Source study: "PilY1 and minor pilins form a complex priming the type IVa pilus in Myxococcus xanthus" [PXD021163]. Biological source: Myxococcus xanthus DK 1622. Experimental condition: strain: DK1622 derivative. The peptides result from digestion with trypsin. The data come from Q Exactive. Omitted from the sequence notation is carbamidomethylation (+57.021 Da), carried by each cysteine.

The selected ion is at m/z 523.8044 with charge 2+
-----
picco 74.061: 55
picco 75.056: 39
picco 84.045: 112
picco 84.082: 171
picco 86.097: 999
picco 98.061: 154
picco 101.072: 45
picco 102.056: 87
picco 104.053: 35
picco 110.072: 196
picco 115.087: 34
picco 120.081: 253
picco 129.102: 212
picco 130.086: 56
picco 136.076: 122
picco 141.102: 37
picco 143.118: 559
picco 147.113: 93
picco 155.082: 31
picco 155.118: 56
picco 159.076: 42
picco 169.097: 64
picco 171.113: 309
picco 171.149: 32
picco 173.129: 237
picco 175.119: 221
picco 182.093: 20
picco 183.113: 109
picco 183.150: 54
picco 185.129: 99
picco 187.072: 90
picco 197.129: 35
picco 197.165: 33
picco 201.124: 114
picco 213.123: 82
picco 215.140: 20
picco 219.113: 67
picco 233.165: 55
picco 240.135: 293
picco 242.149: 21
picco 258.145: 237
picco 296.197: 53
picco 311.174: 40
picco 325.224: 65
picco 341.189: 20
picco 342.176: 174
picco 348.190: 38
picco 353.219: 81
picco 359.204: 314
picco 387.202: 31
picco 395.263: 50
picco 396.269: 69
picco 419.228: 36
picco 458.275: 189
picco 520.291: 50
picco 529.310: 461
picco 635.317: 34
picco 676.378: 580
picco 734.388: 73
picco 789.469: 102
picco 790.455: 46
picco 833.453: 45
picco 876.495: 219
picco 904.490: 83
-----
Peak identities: 86.10: imm(L/I), 120.08: imm(F), 143.12: a2, 171.11: b2, 173.13: int(IS-CO), 175.12: y1, 183.11: int(IS-H2O), 197.13: int(VP), 201.12: int(IS), 219.11: int(FA), 240.14: b3-H2O, 258.15: b3, 341.19: y3-H2O, 342.18: y3-NH3, 348.19: int(SLF), 353.22: b4-H2O, 359.20: y3, 419.23: int(SLFA), 458.28: y4, 529.31: y5, 676.38: y6, 789.47: y7, 876.50: y8
Putative peptide: GISLFAVPSR, probability 99%
Mods: none
Elemental formula: C48H79N13O13
Calculated mass: 1045.5920 Da
Share of listed intensity explained: 67%
Bonds covered: 7 of 9
Protein: Acyl-CoA dehydrogenase family protein (MXAN_0797, Q1DE63)
Protein's organism: Myxococcus xanthus